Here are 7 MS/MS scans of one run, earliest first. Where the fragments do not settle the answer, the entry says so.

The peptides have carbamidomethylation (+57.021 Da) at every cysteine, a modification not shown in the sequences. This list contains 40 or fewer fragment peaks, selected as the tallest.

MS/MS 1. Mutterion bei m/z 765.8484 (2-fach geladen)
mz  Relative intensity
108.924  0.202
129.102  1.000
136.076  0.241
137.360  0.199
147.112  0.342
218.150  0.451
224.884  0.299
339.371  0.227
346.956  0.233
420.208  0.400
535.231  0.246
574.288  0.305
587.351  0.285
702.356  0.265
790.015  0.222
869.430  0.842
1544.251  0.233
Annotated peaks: 147.112 is y1, 420.208 is y4, 574.288 is y6, 869.430 is y9, 129.102 is y1-H2O
Top candidate: TPNSTCPPTPGADSK via the M+1 peak
Probability correct: 75%
Other candidates: anything else (25%)
Measured neutral mass: 1529.682 Da (M+1 peak)

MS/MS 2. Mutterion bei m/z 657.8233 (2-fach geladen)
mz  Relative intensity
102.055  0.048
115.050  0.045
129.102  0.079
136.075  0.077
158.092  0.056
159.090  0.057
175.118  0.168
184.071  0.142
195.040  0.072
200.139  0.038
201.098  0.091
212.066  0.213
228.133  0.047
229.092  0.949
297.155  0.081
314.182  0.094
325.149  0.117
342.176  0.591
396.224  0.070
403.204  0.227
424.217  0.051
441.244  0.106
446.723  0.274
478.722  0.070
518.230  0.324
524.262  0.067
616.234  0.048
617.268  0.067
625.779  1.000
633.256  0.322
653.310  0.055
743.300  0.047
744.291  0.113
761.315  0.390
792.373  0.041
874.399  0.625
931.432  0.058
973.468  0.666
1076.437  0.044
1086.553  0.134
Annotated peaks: 175.118 is y1, 403.204 is y3, 518.230 is y4, 633.256 is y5, 761.315 is y6, 874.399 is y7, 973.468 is y8, 1086.553 is y9, 229.092 is b2, 342.176 is b3, 441.244 is b4, 158.092 is y1-NH3, 616.234 is y5-NH3, 743.300 is y6-H2O, 744.291 is y6-NH3, 478.722 is y8-NH3^2+, 212.066 is b2-NH3, 325.149 is b3-NH3, 424.217 is b4-NH3, 201.098 is a2, 314.182 is a3, 200.139 is NI-CO internal, 228.133 is NI internal
Top candidate: NNIVIQN(+0.98)DNNR
Probability correct: 99%
Bond coverage: 8 of 10
Measured neutral mass: 1313.632 Da

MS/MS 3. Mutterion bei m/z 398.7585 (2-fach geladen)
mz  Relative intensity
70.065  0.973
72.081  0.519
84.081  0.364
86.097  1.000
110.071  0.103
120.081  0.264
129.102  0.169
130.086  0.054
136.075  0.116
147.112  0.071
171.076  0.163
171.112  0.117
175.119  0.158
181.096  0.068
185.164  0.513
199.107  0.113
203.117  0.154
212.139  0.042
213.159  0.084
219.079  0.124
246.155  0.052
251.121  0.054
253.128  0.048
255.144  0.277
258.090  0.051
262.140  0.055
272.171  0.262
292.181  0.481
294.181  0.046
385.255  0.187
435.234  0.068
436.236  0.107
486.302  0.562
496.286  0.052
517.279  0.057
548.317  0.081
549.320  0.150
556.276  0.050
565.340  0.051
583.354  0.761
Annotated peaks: 175.119 is y1, 272.171 is y2, 385.255 is y3, 486.302 is y4, 583.354 is y5, 292.181 is y5^2+, 213.159 is b2, 255.144 is y2-NH3, 565.340 is y5-H2O, 185.164 is a2, 171.112 is PT-CO internal, 181.096 is PT-H2O internal, 199.107 is PT internal, 70.065 is imm. P, 72.081 is imm. V, 86.097 is imm. L/I
Top candidate: VLPTIPR via the M+1 peak
Probability correct: 99%
Bond coverage: 5 of 6
Measured neutral mass: 795.502 Da (M+1 peak)

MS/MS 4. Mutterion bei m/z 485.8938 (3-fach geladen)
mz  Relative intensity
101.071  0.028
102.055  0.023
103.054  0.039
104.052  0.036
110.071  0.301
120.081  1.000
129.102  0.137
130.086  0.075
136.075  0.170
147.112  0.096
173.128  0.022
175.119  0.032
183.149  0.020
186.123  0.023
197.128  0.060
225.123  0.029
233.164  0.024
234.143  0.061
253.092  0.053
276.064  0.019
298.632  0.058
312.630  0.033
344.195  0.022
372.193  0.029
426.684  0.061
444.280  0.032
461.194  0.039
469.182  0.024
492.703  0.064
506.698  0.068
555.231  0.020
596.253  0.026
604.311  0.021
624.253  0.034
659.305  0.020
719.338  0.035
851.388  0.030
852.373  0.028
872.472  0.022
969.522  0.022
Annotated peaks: 147.112 is y1, 659.305 is y5, 186.123 is b2, 596.253 is b5, 298.632 is b5^2+, 129.102 is y1-H2O, 130.086 is y1-NH3, 136.075 is imm. Y
Top candidate: KGCYSSIYDYAK via the M+1 peak
Probability correct: 65%
Other candidates: anything else (35%)
Measured neutral mass: 1454.660 Da (M+1 peak)

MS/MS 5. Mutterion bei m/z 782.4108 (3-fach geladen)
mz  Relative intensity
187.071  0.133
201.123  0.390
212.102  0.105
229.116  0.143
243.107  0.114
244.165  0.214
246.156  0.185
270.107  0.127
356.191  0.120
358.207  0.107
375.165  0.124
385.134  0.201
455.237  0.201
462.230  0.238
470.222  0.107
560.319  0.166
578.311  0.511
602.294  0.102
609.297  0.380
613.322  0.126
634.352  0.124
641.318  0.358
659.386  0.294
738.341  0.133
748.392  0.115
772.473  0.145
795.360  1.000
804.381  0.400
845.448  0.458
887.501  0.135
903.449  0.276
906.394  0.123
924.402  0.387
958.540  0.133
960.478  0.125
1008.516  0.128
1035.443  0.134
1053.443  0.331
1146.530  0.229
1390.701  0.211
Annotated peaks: 244.165 is y2, 358.207 is y3, 634.352 is y5, 748.392 is y6, 845.448 is y7, 1008.516 is y8, 1390.701 is y12, 229.116 is b2, 201.123 is a2, 270.107 is PDG internal, 356.191 is LNQ internal, 375.165 is YPN internal, 470.222 is EKPD internal, 602.294 is PNYLN internal
Top candidate: EVLNQIEKPDGLYPNYLNPK via the M+1 peak
Probability correct: 85%
Other candidates: anything else (15%)
Bond coverage: 8 of 19
Measured neutral mass: 2344.211 Da (M+1 peak)

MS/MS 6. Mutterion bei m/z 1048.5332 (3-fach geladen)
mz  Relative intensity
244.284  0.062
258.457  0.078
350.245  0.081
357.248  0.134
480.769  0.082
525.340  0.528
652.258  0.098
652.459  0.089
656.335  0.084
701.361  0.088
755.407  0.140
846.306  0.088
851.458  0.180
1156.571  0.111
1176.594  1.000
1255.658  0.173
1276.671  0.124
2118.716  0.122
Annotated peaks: 357.248 is y3, 525.340 is y5, 851.458 is y8, 1176.594 is y11, 656.335 is b6, 755.407 is b7, 1255.658 is b12
Top candidate: KNQEGVVSNSIVYFSSQVPNNPNDPAPLK via the M+1 peak
Probability correct: 90%
Bond coverage: 7 of 28
Measured neutral mass: 3142.578 Da (M+1 peak)

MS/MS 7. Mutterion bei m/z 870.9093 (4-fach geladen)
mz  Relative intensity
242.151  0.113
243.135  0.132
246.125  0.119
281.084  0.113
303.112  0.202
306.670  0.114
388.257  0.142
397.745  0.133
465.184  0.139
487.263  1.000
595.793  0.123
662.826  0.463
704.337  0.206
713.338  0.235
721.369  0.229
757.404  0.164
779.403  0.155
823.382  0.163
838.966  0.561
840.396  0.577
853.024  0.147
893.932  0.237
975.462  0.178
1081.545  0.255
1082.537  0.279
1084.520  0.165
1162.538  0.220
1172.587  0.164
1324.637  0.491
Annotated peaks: 487.263 is y5, 840.396 is y8, 1081.545 is y11, 1324.637 is y13, 662.826 is y13^2+, 713.338 is y14^2+, 303.112 is b3, 1162.538 is b10, 823.382 is y8-NH3, 704.337 is y14-H2O^2+, 242.151 is GAL internal
Top candidate: AACLPNKYEDFDGLVCTVTGWGALHTDGPGTR via the M+2 peak
Probability correct: 55%
Other candidates: anything else (45%)
Measured neutral mass: 3479.608 Da (M+2 peak)

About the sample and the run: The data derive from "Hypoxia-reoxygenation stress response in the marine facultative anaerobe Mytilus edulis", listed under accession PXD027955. Source species: Mytilus edulis. Proteins were proteolysed with trypsin. Instrument | Q Exactive.